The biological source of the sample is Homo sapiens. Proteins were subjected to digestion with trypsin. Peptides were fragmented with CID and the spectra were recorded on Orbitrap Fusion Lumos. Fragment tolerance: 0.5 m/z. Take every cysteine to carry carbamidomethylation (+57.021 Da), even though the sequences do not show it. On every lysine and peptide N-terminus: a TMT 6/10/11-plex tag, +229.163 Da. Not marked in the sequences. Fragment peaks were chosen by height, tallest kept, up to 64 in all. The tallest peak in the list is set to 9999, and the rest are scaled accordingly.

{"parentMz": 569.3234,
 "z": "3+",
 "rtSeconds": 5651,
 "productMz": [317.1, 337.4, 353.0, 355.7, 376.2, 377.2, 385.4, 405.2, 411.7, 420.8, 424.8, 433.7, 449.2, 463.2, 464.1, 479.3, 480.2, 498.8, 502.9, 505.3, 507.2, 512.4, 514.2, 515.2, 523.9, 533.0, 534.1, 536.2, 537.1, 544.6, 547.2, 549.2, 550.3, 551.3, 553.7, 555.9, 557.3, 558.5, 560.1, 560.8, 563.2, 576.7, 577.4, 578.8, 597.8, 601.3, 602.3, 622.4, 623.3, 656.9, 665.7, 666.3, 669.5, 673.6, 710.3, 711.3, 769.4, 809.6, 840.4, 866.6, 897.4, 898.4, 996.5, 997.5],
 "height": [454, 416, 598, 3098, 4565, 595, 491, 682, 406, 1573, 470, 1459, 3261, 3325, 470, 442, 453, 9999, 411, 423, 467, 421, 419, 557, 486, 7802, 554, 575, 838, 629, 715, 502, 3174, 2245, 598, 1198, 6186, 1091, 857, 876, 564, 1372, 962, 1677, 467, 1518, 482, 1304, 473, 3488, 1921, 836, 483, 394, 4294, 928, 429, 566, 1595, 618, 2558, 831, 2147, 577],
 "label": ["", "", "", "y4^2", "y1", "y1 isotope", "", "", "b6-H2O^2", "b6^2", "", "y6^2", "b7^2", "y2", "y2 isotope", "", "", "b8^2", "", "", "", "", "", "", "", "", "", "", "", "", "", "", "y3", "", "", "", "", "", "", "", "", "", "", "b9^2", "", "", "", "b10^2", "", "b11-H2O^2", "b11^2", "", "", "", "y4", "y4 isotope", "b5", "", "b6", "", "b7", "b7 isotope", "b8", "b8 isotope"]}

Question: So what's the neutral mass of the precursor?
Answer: 1704.948 Da [(m/z − 1.00728) × 3].

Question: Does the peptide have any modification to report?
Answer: No, there is none to report.

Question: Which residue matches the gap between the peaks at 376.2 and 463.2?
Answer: Difference 87.0, in line with serine (S) (residue mass 87.0).

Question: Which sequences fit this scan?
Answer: LPTDLAGVCSSK
Probability: 99%

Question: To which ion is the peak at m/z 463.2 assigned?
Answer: m/z 463.2: y2, the last 2 residues (SK), charge 1+.

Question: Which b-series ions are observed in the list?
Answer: b5, b6, b7, b8, b9, b10 and b11.

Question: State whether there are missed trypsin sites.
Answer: Missed cleavages: none.